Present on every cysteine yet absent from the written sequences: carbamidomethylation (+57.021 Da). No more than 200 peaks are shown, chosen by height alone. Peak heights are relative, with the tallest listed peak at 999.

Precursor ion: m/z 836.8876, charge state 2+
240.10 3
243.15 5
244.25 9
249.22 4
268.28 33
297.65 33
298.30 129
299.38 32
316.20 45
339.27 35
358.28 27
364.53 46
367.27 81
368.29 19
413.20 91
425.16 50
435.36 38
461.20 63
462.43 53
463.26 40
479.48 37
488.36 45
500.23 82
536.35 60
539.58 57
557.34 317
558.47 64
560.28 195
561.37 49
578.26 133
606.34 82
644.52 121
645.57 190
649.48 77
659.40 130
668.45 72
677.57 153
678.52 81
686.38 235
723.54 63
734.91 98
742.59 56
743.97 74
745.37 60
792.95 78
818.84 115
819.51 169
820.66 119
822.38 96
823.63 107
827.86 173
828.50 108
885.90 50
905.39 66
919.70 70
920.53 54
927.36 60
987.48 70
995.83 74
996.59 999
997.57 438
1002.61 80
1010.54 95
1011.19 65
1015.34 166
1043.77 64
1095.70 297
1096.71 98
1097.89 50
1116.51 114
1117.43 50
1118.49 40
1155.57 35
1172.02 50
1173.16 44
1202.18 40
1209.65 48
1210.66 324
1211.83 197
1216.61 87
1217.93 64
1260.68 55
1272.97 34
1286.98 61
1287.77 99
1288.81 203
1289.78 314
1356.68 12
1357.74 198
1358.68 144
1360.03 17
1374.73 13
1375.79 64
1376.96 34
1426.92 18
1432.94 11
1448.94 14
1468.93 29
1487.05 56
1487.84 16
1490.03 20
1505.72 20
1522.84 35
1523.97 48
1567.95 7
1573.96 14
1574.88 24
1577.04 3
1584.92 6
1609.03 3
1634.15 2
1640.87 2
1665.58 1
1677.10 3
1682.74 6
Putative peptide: VSEFDVYFEGSDFK(+4.03)
P(correct): 0.99
Alternatives: none in contention
PTMs: a SILAC label on K14; Monoisotopic mass: 1671.7606 Da; Precursor error: +0.0 ppm; Matched intensity: 56%; Backbone bonds with an ion: 11 of 13; Taxon: Homo sapiens
Ion assignments:
m/z 996.59: y8
m/z 997.57: y8 13C
m/z 1210.66: y10
m/z 557.34: y5
m/z 1095.70: y9
m/z 686.38: y6
m/z 1357.74: y11
m/z 1211.83: y10 13C
m/z 560.28: b5-H2O
m/z 827.86: prec-H2O++
m/z 677.57: b6
m/z 1358.68: y11 13C
m/z 578.26: b5
m/z 659.40: b6-H2O
m/z 298.30: y2
m/z 1116.51: b9
m/z 1096.71: y9 13C
m/z 734.91: y12-H2O++
m/z 822.38: b7-H2O
m/z 413.20: y3
m/z 500.23: y4
m/z 678.52: b6 13C
m/z 649.48: a6
m/z 743.97: y12++
m/z 668.45: y6-H2O
m/z 987.48: b8
m/z 1375.79: b12
m/z 558.47: y5 13C
m/z 1260.68: b11
m/z 1117.43: b9 13C
m/z 561.37: b5-H2O 13C
m/z 316.20: b3
m/z 463.26: b4
m/z 435.36: a4
m/z 1155.57: b10-H2O
m/z 1522.84: b13
m/z 1376.96: b12 13C

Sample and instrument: Species: Homo sapiens. Sample conditions: strain: HEK293 Flp-In T-REx; material: GFP-Trap immunoprecipitate from whole-cell extract; treatment: doxycycline induction of GFP-tagged bait; time: 3 h induction; extract: SDS-PAGE gel slices, in-gel trypsin digest; mixed silac conditions: parental control cells (light), GFP-NHP2 (medium), GFP-GAR1 (heavy). Proteins were digested with trypsin. Instrument of acquisition: LTQ Orbitrap Elite. Fragment tolerance: 0.5 m/z.